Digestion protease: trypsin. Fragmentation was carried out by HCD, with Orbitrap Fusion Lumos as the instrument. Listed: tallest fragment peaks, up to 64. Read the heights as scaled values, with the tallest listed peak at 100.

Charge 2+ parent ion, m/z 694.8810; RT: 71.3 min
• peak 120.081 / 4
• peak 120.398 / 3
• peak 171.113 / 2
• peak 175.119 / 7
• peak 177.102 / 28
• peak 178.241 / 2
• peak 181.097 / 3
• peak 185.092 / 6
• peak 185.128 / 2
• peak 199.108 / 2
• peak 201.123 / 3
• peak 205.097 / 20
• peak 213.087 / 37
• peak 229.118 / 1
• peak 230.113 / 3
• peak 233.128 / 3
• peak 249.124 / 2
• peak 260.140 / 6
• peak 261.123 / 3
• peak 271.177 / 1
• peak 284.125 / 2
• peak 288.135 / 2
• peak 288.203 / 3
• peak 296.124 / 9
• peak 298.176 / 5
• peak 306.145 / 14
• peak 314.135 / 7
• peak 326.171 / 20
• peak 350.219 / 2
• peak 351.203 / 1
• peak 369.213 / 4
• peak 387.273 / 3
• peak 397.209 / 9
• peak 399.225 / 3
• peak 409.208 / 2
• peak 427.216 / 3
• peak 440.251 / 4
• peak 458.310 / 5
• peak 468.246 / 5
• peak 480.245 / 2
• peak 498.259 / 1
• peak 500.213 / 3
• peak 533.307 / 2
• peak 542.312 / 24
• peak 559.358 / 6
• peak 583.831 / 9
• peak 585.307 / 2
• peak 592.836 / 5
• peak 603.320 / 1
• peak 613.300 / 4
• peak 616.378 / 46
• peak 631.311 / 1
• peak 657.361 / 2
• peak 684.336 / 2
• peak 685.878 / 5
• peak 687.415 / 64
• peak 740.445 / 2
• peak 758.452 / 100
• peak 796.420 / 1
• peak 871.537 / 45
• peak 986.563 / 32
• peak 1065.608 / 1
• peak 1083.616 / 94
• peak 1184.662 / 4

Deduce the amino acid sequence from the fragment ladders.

Charge 2+ and m/z 694.8810 put the neutral mass of the precursor at 1387.747 Da.

y series, read from the C-terminus, starting from water plus a proton (19.018):
y1 175.119: +156.101 = R
y2 288.203: +113.084 = L/I
y3 387.273: +99.070 = V
y4 458.310: +71.037 = A
y5 559.358: +101.048 = T
y6 616.378: +57.020 = G
y7 687.415: +71.037 = A
y8 758.452: +71.037 = A
y9 871.537: +113.085 = L/I
y10 986.563: +115.026 = D
y11 1083.616: +97.053 = P
y12 1184.662: +101.046 = T
The whole peptide (MH+) lies 204.09 above the last y ion, matching a gap that may be F + G (this step gives no order)

Reading the b ions from the N-terminus, with a proton (1.007) as the start:
b2 205.097: +204.090 = a gap that may be F + G (this step gives no order)
b3 306.145: +101.048 = T
b(n) 631.311: +325.166 = a stretch of undetermined residues

Combined: <204.090>TPDLAAGTAVLR. These steps give only the mass of each gap. Read L as L or I.

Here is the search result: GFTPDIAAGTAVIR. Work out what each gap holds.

204.090: GF, 204.090 by calculation
Calculated mass 1387.746 Da; observed 1387.747 Da.

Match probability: 0.99
Peak annotations:
y1	175.119
y2	288.203
y3	387.273
y4	458.310
y5	559.358
y6	616.378
y7	687.415
y8	758.452
y9	871.537
y10	986.563
y11	1083.616
y11^2+	542.312
y12	1184.662
y12^2+	592.836
b2	205.097
b3	306.145
b6	631.311
y2-NH3	271.177
y8-H2O	740.445
y11-H2O	1065.608
y11-H2O^2+	533.307
y12-H2O^2+	583.831
y13-H2O^2+	657.361
b3-H2O	288.135
b5-H2O	500.213
b6-H2O	613.300
b7-H2O	684.336
a2	177.102
prec-H2O^2+	685.878
int(AV)	171.113
int(TP-H2O)	181.097
int(PD-CO)	185.092
int(IA)	185.128
int(TP)	199.108
int(DI-CO)	201.123
int(PD)	213.087
int(DI)	229.118
int(AGT)	230.113
int(FT)	249.124
int(TPD-H2O)	296.124
int(TPD)	314.135
int(PDI)	326.171
int(PDIA)	397.209
int(TPDI)	427.216
int(PDIAA)	468.246
imm F	120.081